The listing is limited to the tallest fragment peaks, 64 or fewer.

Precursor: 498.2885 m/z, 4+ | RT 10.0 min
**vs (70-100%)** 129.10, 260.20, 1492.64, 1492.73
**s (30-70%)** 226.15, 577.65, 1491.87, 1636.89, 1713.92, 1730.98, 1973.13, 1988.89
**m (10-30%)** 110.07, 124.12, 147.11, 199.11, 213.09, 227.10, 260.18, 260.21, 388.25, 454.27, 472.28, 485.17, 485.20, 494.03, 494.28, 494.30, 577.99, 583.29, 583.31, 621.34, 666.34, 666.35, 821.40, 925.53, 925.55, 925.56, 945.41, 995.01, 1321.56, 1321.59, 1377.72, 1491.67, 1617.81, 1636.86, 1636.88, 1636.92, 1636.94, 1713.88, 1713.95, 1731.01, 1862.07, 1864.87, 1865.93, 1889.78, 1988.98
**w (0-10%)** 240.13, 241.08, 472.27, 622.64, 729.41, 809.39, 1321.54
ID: KPKPEEEVKPVKEPDIK
P(correct): 99%
PTMs: none | Elemental formula: C90H152N22O28 | Source protein: BRO1 domain-containing protein BROX (BROX, Q5VW32) | Position in protein: 385-401 | Measured neutral mass: 1989.125 Da
Assigned peaks: 129.10 = y1-H2O; 147.11 = y1; 226.15 = b2; 260.20 = y2; 454.27 = y4-H2O; 472.28 = y4; 494.03 = precursor-NH3++++; 494.28 = precursor-NH3++++ isotope; 577.65 = b15+++; 577.99 = b15+++ isotope; 583.31 = y5-H2O; 621.34 = y16+++; 666.35 = int(PVKEPD); 729.41 = y6; 821.40 = b7-NH3; 925.53 = y8; 1636.88 = y14; 1713.92 = b15-NH3; 1730.98 = b15; 1862.07 = y16

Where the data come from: Species of origin: Homo sapiens. Sample details: run type: fraction series; strain: IHW09031; material: HLA-homozygous B lymphoblastoid cells; medium: RPMI with 15% fetal bovine serum and sodium pyruvate; extract: HLA-DQ-bound peptides (SPVL3 antibody affinity eluate); fraction: RP-HPLC fraction 16. The workflow contained no protease digestion step. Acquired on TripleTOF 5600.